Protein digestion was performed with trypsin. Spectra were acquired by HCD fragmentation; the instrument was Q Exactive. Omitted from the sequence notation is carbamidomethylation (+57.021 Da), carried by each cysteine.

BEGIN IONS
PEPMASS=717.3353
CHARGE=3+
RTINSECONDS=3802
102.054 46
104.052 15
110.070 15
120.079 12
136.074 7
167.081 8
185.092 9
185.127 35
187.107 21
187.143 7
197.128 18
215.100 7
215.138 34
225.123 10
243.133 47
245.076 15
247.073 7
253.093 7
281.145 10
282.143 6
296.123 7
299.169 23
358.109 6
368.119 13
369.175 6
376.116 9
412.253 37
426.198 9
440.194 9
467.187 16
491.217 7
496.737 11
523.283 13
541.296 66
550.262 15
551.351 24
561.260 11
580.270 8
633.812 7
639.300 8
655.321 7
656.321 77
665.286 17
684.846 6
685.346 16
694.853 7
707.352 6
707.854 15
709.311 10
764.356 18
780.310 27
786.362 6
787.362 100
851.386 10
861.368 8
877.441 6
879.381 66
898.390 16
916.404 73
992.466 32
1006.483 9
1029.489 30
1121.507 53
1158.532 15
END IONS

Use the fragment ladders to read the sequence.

The neutral mass of the precursor (m/z 717.3353, 3+) is 2148.984 Da.

y series | from C-terminus | start H2O + H+ (19.018):
y1 185.127: +166.109 = R(+10.01)
y2 299.169: +114.042 = N
y3 412.253: +113.084 = L/I
y4 541.296: +129.043 = E
y5 656.321: +115.025 = D
y6 787.362: +131.041 = M
y7 916.404: +129.042 = E
y8 1029.489: +113.085 = L/I
y9 1158.532: +129.043 = E
From: last y ion; to: whole peptide (MH+); difference: 991.46 = a gap of unknown composition

Stepping through the b ions from the N-terminus, beginning from a proton (1.007):
b(n) 550.262: +549.255 = a gap of unknown composition
b(n) 665.286: +115.024 = D
b(n) 780.310: +115.024 = D
b(n) 879.381: +99.071 = V
b(n) 992.466: +113.085 = L/I
b(n) 1121.507: +129.041 = E

Partial sequence: [549.255 Da]DDVLELEMDELNR[Label:13C(6)15N(4)]. Leu and Ile weigh the same, so both are written L.

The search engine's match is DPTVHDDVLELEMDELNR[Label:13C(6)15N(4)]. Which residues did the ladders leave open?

The gap of 549.255 is DPTVH, calculated 549.255.
Peptide mass: 2148.987 Da (calculated).

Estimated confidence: very high
Peak identities:
102.054  imm. E
104.052  imm. M
110.070  imm. H
185.092  a2
185.127  y1
187.107  int DV-CO
215.100  int DV
215.138  int LE-CO
225.123  int LE-H2O
243.133  int LE
245.076  int DE
247.073  int MD
253.093  int HD
282.143  y2-NH3
296.123  b3-H2O
299.169  y2
358.109  int EMD-H2O
368.119  int HDD
376.116  int EMD
412.253  y3
440.194  b8++
467.187  int VHDD
496.737  b9++
523.283  y4-H2O
541.296  y4
550.262  b5
561.260  b10++
639.300  y5-NH3
656.321  y5
665.286  b6
780.310  b7
787.362  y6
851.386  a8
861.368  b8-H2O
879.381  b8
898.390  y7-H2O
916.404  y7
992.466  b9
1029.489  y8
1121.507  b10
1158.532  y9